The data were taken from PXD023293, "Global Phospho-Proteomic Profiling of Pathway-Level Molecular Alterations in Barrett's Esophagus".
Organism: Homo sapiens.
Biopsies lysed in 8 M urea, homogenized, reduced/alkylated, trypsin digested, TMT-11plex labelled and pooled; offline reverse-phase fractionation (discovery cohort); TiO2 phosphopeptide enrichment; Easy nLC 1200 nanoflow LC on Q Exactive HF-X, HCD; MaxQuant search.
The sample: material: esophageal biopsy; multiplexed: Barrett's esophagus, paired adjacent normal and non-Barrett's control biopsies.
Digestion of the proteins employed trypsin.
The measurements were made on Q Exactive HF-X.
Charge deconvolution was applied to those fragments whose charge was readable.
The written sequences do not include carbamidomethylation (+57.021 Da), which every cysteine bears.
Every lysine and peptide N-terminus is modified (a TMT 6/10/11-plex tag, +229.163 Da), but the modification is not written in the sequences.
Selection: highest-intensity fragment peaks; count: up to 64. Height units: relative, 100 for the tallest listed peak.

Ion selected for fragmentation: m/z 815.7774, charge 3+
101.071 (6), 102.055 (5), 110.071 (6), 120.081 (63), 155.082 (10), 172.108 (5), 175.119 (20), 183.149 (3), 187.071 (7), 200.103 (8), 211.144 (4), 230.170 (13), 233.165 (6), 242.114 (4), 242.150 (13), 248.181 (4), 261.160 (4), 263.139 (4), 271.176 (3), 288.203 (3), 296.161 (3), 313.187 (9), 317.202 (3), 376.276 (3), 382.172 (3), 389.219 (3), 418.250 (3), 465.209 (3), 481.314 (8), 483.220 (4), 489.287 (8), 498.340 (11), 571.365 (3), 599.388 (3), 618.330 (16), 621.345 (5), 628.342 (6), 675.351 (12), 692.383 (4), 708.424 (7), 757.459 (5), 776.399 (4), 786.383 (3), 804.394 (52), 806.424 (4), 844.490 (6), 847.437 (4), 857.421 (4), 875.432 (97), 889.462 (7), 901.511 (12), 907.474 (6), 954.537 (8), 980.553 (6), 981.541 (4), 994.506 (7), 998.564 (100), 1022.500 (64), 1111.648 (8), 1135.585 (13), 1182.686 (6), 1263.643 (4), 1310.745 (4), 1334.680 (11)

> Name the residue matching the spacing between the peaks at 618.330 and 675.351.
The step is 57.021; glycine (G) has residue mass 57.021 and matches it.

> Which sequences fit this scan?
STAEGEAFIQALPGSGTTPLLR
Certainty: 0.99

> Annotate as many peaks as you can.
imm. Q = 101.07 | imm. E = 102.06 | imm. F = 120.08 | int. PG = 155.08 | int. QA-CO = 172.11 | y(1) = 175.12 | int. LP-CO = 183.15 | int. EG = 187.07 | int. QA = 200.10 | int. LP = 211.14 | cleaved tag = 230.17 | int. FI-CO = 233.17 | int. PGS = 242.11 | int. IQ = 242.15 | int. FI = 261.16 | y(2)-NH3 = 271.18 | y(2) = 288.20 | int. IQA = 313.19 | b(1) = 317.20 | int. FIQ = 389.22 | b(2) = 418.25 | y(4)-NH3 = 481.31 | b(3) = 489.29 | y(4) = 498.34 | y(5) = 599.39 | b(4) = 618.33 | b(5) = 675.35 | y(7) = 757.46 | a(6) = 776.40 | b(6)-H2O = 786.38 | b(6) = 804.39 | y(8) = 844.49 | a(7) = 847.44 | b(7)-H2O = 857.42 | b(7) = 875.43 | y(9) = 901.51 | y(10)-H2O = 980.55 | y(10)-NH3 = 981.54 | a(8) = 994.51 | y(10) = 998.56 | b(8) = 1022.50 | y(11) = 1111.65 | b(9) = 1135.59 | y(12) = 1182.69 | b(10) = 1263.64 | y(13) = 1310.75 | b(11) = 1334.68

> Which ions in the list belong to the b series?
b1, b2, b3, b4, b5, b6, b7, b8, b9, b10 and b11.

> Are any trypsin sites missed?
No.

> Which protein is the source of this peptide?
Periplakin (PPL, O60437), residues 566 to 587.

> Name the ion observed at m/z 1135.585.
Identity of m/z 1135.585: b(9) - the first 9 residues (STAEGEAFI), charge 1+.